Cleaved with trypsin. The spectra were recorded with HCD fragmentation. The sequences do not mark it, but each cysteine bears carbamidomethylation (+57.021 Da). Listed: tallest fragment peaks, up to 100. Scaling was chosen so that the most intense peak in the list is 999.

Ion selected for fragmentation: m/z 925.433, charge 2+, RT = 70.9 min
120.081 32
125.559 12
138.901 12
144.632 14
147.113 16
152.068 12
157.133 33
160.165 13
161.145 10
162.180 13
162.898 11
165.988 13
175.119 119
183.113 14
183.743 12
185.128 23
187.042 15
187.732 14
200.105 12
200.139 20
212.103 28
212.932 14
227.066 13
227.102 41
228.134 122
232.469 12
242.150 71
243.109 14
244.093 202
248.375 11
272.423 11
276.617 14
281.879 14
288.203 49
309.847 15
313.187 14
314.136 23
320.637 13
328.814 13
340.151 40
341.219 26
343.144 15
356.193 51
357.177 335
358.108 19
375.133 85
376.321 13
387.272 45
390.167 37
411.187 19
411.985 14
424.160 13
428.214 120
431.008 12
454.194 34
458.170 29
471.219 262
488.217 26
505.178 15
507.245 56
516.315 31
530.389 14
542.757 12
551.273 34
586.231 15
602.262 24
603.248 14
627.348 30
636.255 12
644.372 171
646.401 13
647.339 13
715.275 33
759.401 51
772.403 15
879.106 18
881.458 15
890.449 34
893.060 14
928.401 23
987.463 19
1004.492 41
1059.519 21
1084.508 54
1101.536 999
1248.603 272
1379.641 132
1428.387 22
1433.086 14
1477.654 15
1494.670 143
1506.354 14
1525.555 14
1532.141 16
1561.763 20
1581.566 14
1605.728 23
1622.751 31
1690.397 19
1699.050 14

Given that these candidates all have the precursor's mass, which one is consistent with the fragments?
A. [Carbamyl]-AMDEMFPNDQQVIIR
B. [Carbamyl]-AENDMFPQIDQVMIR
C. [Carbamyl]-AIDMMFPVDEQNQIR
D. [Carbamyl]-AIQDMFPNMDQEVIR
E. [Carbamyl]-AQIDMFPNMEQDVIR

The answer is [Carbamyl]-AIQDMFPNMDQEVIR, option D. Compare the matched b and y ions: 2 for A, 3 for B, 4 for C, 17 for D and 15 for E.

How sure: very high
Annotation:
ion	m/z
immonium F	120.081
y1	175.119
a2	200.139
int(PN)	212.103
b2	228.134
int(IQ)	242.150
int(QD)	244.093
y2	288.203
int(PNM)	343.144
b3	356.193
int(IQD)	357.177
int(QDM)	375.133
y3	387.272
b4-NH3	454.194
int(PNMD)	458.170
b4	471.219
int(IQDM)	488.217
y4	516.315
y9-NH3²⁺	542.757
y9²⁺	551.273
int(PNMDQ)	586.231
b5	602.262
y5-NH3	627.348
y5	644.372
int(PNMDQE)	715.275
y6	759.401
y7	890.449
y8-NH3	987.463
y8	1004.492
y9-NH3	1084.508
y9	1101.536
y10	1248.603
y11	1379.641
y12-NH3	1477.654
y12	1494.670